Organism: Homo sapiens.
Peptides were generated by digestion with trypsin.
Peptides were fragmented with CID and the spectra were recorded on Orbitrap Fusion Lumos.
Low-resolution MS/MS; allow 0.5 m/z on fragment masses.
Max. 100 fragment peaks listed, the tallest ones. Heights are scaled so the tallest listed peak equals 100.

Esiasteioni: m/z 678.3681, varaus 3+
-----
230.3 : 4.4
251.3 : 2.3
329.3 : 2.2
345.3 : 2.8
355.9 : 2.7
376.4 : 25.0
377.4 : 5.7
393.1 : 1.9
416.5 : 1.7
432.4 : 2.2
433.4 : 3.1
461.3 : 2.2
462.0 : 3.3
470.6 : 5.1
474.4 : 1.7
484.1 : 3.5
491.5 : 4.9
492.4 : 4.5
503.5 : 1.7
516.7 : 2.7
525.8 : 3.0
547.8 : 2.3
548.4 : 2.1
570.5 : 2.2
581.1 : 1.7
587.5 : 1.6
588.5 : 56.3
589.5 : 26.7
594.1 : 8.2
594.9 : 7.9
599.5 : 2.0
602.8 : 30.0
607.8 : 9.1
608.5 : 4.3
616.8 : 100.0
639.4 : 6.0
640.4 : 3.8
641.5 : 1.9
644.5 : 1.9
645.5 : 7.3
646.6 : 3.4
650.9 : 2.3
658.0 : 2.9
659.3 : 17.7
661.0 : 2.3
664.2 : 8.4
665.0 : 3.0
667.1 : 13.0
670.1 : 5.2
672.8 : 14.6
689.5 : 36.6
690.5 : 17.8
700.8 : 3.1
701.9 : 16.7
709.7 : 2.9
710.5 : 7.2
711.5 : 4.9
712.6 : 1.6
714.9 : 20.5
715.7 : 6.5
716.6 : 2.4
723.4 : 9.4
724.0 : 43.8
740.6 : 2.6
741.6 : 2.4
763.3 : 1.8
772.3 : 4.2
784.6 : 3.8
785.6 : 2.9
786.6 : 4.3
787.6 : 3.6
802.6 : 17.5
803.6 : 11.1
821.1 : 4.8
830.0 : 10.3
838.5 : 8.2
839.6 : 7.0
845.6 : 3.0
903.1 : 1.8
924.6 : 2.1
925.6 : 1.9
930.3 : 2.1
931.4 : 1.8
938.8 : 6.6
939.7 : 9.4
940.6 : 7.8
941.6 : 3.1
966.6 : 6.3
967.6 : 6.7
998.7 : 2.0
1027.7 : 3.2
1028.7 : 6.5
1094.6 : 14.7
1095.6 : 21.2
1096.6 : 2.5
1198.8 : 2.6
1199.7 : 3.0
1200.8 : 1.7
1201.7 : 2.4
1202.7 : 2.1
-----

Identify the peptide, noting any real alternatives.
* [TMT6plex]-DFFAQQQHLTPDK[TMT6plex]	0.99

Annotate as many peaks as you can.
b1 345.3 | y1 376.4 | y1 isotope 377.4 | y6 2+ 470.6 | y2 491.5 | y3-H2O 570.5 | y3 588.5 | y3 isotope 589.5 | b8 2+ 616.8 | b3 639.4 | b9-H2O 2+ 664.2 | y4 689.5 | y4 isotope 690.5 | b4 710.5 | b10 2+ 723.4 | y5-H2O 784.6 | y5 802.6 | y5 isotope 803.6 | b5 838.5 | y6 939.7 | b6 966.6 | b7 1094.6

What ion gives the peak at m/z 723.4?
The identity of the m/z 723.4 peak is b10 2+: the first 10 residues (DFFAQQQHLT), charge 2+.

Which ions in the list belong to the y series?
y1, y2, y3, y4, y5 and y6.